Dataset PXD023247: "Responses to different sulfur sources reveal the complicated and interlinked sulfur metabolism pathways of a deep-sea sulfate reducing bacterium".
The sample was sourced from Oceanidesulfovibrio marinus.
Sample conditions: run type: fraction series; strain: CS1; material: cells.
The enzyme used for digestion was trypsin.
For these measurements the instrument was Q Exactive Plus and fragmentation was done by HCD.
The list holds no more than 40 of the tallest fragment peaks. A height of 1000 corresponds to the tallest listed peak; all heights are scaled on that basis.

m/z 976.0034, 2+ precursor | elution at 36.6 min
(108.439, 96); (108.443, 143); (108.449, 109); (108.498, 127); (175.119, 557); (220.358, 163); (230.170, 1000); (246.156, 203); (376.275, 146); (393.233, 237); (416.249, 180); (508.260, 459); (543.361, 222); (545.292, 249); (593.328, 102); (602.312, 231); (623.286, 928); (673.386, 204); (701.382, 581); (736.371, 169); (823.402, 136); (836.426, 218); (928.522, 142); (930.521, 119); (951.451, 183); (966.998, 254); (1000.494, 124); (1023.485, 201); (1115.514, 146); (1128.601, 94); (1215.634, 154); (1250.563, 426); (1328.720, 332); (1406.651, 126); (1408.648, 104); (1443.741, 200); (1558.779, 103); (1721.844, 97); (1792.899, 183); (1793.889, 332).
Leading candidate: [+229.1629]-YDDLSAEQQEALALR 99%
Mods: a TMT 6/10/11-plex tag on the N-terminus; Share of listed intensity explained: 54%; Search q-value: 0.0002; From protein: RDD domain-containing protein (DQK91_08715, A0A6P1ZKQ1); Position in protein: 230-244; Organism: Oceanidesulfovibrio marinus; Neutral mass: 1949.992 Da
Peak labels:
- y1, 175.119
- tag ion, 230.170
- b1, 393.233
- b2, 508.260
- y5, 543.361
- b3, 623.286
- b4, 736.371
- b5, 823.402
- y8, 928.522
- p-H2O++, 966.998
- b7, 1023.485
- y10, 1128.601
- y11, 1215.634
- y12, 1328.720
- b10, 1408.648
- y13, 1443.741
- y14, 1558.779
Probably mixed in: [+229.1629]-WEGVPSDDLYANEAR (2+, m/z 975.98): y2 246.156, b2 545.292, b3 602.312, b4 701.382, y7 836.426, y8 951.451, b7 1000.494, b8 1115.514, y11 1250.563, y13 1406.651